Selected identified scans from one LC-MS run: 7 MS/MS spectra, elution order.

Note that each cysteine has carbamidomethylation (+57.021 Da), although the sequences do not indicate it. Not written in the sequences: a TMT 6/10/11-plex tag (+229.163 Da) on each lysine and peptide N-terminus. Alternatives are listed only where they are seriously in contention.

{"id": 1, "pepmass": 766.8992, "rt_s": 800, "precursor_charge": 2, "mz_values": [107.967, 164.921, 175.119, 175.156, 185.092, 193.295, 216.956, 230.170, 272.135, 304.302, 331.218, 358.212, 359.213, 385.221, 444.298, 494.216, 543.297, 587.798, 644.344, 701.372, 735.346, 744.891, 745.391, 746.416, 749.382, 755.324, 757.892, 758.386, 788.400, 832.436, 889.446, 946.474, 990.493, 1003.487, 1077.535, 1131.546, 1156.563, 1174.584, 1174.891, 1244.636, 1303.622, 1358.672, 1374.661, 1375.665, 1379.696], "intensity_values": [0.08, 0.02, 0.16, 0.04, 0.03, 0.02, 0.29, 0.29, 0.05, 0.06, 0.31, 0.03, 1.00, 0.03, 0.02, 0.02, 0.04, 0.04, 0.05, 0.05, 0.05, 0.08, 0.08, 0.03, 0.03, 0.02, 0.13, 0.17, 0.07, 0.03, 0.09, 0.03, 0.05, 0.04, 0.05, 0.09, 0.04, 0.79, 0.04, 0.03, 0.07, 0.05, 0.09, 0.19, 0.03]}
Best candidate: EPSTTSGGGQLNR (confidence 0.99)
Modifications: only the fixed ones
Bond coverage: 12 of 12
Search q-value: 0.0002
Order not fixed by the main ion series: none
Ion assignments: {"y1": 175.119, "y7": 701.372, "y8": 788.400, "y10": 990.493, "y11": 1077.535, "y12": 1174.584, "y12^2": 587.798, "b1": 359.213, "b3": 543.297, "b4": 644.344, "b5": 745.391, "b6": 832.436, "b7": 889.446, "b8": 946.474, "b9": 1003.487, "b10": 1131.546, "b11": 1244.636, "b12": 1358.672, "y2-NH3": 272.135, "y3-NH3": 385.221, "y12-H2O": 1156.563, "a1": 331.218, "prec-H2O^2": 757.892, "prec-NH3^2": 758.386, "internal PS": 185.092, "intact tag": 230.170}

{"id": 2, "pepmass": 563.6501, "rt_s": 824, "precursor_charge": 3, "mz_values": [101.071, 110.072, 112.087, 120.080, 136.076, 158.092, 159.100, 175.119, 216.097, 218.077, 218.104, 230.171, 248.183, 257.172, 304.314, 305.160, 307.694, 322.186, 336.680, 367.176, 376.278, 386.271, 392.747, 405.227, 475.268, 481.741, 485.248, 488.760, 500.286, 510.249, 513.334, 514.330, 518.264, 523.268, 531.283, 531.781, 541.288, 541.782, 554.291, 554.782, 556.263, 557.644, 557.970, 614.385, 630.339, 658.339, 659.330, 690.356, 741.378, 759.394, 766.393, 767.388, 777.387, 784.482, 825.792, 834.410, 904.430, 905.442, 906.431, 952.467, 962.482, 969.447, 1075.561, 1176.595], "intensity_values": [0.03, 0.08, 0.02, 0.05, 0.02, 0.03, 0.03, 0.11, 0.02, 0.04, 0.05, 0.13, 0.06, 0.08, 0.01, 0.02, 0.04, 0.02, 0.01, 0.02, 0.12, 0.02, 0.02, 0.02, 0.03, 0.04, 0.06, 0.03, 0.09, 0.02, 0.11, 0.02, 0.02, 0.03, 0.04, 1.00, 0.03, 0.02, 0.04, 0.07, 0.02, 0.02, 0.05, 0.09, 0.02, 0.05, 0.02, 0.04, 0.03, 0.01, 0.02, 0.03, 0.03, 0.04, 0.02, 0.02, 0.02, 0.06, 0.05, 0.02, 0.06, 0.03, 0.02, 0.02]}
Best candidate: SSASQSQGLTHK (confidence 0.99)
Modifications: only the fixed ones
Bond coverage: 8 of 11
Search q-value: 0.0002
Order not fixed by the main ion series: S1-A3, S4-Q5
Ion assignments: {"y1": 376.278, "y2": 513.334, "y2^2": 257.172, "y3": 614.385, "y3^2": 307.694, "y5": 784.482, "y5^2": 392.747, "y7^2": 500.286, "b3": 475.268, "b5": 690.356, "b6": 777.387, "b7": 905.442, "b8": 962.482, "b9": 1075.561, "b10": 1176.595, "b6-H2O": 759.394, "prec-H2O^3": 557.644, "prec-NH3^3": 557.970, "immonium Q": 101.071, "immonium H": 110.072, "intact tag": 230.171}

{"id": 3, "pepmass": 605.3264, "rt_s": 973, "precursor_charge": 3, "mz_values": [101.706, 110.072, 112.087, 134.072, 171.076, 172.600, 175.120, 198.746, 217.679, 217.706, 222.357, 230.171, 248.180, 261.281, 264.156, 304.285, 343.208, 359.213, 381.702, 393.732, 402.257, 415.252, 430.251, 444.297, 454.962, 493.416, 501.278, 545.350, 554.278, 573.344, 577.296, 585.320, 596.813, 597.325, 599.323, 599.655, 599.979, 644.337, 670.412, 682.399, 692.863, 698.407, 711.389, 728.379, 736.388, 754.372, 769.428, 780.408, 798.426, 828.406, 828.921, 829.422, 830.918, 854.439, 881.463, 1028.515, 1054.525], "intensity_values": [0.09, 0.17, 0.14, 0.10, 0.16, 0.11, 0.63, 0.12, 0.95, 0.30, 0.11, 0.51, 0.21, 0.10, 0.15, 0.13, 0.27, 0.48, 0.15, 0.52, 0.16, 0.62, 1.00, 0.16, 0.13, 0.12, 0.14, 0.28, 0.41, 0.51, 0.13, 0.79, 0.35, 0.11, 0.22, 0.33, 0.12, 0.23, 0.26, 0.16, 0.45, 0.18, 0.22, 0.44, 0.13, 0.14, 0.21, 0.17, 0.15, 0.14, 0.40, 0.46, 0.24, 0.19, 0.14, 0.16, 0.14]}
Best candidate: EAPPSSTESSIRPAR (confidence 0.99)
Modifications: only the fixed ones
Bond coverage: 8 of 14
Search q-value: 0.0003
Order not fixed by the main ion series: P4-S5, T7-E8, S9-R12, P13-A14
Ion assignments: {"y1": 175.120, "y3": 343.208, "y7^2": 393.732, "y12^2": 644.337, "y13^2": 692.863, "y14^2": 728.379, "b1": 359.213, "b2": 430.251, "b5": 711.389, "b6": 798.426, "b8": 1028.515, "b12^2": 736.388, "y6-NH3": 682.399, "y7-NH3": 769.428, "b6-H2O": 780.408, "b7-H2O": 881.463, "a2": 402.257, "prec-H2O^3": 599.323, "prec-NH3^3": 599.655, "immonium R-NH3": 112.087, "intact tag": 230.171}

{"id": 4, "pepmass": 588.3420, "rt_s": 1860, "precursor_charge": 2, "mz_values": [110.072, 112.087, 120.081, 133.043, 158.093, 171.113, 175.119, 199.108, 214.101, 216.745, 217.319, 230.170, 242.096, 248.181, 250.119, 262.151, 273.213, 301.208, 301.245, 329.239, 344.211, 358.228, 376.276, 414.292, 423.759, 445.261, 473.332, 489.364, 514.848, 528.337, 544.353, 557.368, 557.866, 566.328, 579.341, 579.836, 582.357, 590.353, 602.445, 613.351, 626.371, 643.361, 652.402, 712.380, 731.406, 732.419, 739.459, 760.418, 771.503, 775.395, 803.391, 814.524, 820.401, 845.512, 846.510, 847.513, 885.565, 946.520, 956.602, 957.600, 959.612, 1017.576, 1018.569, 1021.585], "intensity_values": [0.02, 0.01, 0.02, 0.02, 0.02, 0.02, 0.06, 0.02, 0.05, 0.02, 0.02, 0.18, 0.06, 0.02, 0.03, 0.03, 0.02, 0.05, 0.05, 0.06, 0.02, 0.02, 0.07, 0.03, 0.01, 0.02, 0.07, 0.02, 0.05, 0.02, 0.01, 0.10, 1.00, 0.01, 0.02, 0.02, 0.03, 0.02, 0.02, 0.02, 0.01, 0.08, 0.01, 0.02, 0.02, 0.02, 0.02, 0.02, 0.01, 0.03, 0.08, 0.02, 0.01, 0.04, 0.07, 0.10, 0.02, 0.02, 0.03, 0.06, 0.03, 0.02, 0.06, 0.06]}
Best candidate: NTPAFLAGR (confidence 0.90)
Modifications: only the fixed ones
Bond coverage: 5 of 8
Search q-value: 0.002
Order not fixed by the main ion series: P3-A4, L6-G8
Ion assignments: {"y1": 175.119, "b1": 344.211, "b2": 445.261, "b4": 613.351, "b5": 760.418, "y1-NH3": 158.093, "a5": 732.419, "immonium R-NH3": 112.087, "immonium F": 120.081, "intact tag": 230.170}

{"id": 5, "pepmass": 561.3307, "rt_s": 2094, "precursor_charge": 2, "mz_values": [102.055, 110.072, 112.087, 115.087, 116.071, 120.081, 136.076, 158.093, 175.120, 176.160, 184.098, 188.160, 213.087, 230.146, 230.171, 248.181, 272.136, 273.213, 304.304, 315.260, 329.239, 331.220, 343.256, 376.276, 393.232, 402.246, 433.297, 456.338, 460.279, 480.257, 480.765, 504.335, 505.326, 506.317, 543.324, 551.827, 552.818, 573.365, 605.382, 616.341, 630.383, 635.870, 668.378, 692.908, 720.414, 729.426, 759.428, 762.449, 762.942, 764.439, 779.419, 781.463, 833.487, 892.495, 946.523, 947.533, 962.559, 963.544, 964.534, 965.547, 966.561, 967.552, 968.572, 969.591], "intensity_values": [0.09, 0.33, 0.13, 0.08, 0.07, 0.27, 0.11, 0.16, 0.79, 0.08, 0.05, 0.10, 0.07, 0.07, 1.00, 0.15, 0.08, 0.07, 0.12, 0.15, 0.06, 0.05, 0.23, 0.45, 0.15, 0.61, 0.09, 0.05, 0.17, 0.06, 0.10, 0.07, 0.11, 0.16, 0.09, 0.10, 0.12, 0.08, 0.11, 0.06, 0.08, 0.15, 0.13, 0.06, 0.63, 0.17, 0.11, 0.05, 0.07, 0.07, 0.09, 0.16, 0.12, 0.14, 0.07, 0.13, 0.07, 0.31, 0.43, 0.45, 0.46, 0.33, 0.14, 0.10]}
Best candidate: YIVDLNR (confidence 0.99)
Modifications: only the fixed ones
Bond coverage: 6 of 6
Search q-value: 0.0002
Order not fixed by the main ion series: none
Ion assignments: {"y1": 175.120, "y3": 402.246, "y5": 616.341, "y6": 729.426, "b1": 393.232, "b2": 506.317, "b3": 605.382, "b4": 720.414, "b5": 833.487, "b6": 947.533, "y1-NH3": 158.093, "y2-NH3": 272.136, "prec-NH3^2": 552.818, "immonium R-NH3": 112.087, "immonium Y": 136.076, "intact tag": 230.171}
Looks chimeric with: VMLGETNPADSKPGTIR, charge 4, m/z 561.82; its peaks: b2 460.279, y5 543.324, b3 573.365, b4 630.383, b5 759.428

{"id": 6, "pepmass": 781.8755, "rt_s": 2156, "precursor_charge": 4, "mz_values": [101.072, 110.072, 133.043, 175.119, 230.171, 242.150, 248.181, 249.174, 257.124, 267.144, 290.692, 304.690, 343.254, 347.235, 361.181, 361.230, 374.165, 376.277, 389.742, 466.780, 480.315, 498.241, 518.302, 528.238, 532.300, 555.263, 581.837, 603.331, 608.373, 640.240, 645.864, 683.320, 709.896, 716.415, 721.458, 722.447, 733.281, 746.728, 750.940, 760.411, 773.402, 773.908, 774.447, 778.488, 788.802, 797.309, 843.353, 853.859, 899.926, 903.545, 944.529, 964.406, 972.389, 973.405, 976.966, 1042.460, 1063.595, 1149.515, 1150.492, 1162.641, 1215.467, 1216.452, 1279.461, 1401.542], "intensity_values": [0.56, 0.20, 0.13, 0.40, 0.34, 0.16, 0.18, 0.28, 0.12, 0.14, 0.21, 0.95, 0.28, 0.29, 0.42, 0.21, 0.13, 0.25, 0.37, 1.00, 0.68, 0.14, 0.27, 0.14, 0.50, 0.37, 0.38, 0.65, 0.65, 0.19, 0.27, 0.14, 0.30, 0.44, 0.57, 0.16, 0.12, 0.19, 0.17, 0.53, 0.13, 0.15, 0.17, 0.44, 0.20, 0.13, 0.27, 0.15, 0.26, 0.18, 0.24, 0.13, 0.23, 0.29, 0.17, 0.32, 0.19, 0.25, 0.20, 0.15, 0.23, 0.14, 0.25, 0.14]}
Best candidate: IHQIGPGMVQQIQSVCM[Oxidation]ECQGHGER (confidence 0.99)
Modifications: oxidation on M17
Bond coverage: 20 of 24
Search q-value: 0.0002
Order not fixed by the main ion series: P6-G7, S14-V15, C16-M17, G23-E24
Ion assignments: {"y1": 175.119, "y3": 361.181, "y4": 498.241, "y5": 555.263, "y6": 683.320, "y7": 843.353, "y8": 972.389, "y10": 1279.461, "y10^2": 640.240, "y12^2": 733.281, "y13^2": 797.309, "y14^2": 853.859, "b1": 343.254, "b2": 480.315, "b3": 608.373, "b3^2": 304.690, "b4": 721.458, "b4^2": 361.230, "b5": 778.488, "b5^2": 389.742, "b7^2": 466.780, "b8": 1063.595, "b8^2": 532.300, "b9": 1162.641, "b9^2": 581.837, "b10^2": 645.864, "b11^2": 709.896, "y10-CH4SO": 1215.467, "y13-NH3^2": 788.802, "y16-NH3^2": 973.405, "internal QI": 242.150, "internal QQ": 257.124, "immonium Q": 101.072, "immonium H": 110.072, "immonium C(cam)": 133.043, "intact tag": 230.171}

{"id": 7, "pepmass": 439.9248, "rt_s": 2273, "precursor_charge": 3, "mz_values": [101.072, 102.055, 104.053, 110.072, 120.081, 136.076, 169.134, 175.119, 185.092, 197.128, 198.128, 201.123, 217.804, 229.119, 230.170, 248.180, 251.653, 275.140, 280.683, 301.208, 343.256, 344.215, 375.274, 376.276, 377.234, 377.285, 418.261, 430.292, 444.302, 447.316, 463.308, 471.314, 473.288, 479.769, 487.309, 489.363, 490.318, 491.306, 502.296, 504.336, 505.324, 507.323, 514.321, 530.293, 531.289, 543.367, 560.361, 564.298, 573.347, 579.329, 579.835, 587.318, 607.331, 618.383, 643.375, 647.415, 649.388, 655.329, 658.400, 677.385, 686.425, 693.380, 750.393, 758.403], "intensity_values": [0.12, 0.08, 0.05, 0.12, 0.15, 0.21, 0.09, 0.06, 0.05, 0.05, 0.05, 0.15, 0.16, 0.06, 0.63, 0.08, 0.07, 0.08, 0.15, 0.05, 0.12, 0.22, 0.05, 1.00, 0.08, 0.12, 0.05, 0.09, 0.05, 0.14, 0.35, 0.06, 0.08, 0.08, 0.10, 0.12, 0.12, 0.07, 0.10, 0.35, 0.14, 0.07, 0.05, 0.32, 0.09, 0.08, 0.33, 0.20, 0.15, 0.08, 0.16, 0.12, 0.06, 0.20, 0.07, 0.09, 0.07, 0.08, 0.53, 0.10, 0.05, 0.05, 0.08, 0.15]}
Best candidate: NWLDPSK (confidence 0.99)
Modifications: only the fixed ones
Bond coverage: 6 of 6
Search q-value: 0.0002
Order not fixed by the main ion series: none
Ion assignments: {"y1": 376.276, "y2": 463.308, "y3": 560.361, "y3^2": 280.683, "b1": 344.215, "b2": 530.293, "b3": 643.375, "b4": 758.403, "a2": 502.296, "intact tag": 230.170}

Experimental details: Species of origin: Rattus norvegicus. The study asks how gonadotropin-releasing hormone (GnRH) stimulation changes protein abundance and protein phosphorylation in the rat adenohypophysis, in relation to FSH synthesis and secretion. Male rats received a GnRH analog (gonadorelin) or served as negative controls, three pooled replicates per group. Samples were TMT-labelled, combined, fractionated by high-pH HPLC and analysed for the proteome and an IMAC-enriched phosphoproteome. Experimental condition: material: adenohypophysis; multiplexed conditions: negative control and GnRH (gonadorelin) treated. The digestion used trypsin. Fragmentation: HCD; instrument: Q Exactive HF.